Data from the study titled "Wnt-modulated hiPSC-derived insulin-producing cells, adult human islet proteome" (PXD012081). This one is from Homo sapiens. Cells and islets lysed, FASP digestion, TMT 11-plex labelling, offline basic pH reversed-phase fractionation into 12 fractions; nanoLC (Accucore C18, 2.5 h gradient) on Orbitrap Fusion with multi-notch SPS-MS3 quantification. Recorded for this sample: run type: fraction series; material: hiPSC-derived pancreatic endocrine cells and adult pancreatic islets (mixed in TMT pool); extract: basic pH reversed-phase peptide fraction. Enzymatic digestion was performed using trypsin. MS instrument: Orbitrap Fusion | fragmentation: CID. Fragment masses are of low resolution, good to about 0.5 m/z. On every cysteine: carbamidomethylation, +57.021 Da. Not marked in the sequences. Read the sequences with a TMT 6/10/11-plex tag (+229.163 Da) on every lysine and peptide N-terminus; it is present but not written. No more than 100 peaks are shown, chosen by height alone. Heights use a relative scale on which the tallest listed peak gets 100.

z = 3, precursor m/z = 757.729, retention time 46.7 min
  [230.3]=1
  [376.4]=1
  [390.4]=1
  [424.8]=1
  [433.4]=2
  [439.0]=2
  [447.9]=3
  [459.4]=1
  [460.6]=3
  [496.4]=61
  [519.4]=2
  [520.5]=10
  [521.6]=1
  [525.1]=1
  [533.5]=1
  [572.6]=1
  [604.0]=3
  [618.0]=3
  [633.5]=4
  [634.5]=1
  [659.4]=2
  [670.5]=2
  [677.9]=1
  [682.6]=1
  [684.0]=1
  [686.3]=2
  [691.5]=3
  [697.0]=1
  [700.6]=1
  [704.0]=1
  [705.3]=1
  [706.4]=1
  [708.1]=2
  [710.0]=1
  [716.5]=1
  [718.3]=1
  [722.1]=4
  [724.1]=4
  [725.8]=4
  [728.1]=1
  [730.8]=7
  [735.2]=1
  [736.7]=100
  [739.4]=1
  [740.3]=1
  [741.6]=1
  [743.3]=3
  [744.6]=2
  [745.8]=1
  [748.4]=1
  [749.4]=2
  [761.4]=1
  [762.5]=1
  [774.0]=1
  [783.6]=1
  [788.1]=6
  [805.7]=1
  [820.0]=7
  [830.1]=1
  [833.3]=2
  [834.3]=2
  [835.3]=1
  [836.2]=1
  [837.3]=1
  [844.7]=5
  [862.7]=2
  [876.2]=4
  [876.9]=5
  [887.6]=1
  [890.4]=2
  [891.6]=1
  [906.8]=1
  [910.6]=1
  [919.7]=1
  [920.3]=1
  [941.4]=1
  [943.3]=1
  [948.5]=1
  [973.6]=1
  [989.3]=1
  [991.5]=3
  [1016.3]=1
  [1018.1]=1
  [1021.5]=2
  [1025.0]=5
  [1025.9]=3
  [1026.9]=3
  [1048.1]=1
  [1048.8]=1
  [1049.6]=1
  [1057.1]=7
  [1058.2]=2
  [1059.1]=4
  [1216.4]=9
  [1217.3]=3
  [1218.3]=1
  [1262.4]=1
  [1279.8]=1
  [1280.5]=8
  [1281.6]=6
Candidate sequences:
* CEKN[Deamidated]GWM[Oxidation]EQISGK | 0.98
Mods: deamidation on N4 and oxidation on M7 | Chemical formula: C89[13C]12H162N21[15N]3O30S2 | Intensity explained: 30% | Protein match: Heterochromatin protein 1-binding protein 3 (HP1BP3, Q5SSJ5) | Species: Homo sapiens
Marked peaks: b4 2+ 496.4 | y3 520.5 | y9 1280.5 | b9 2+ 820.0 | y9 M+1 1281.6 | y4 633.5 | b7 2+ 691.5 | b4 991.5 | b6 2+ 618.0 | y2 433.4 | y4 M+1 634.5 | y3 M+1 521.6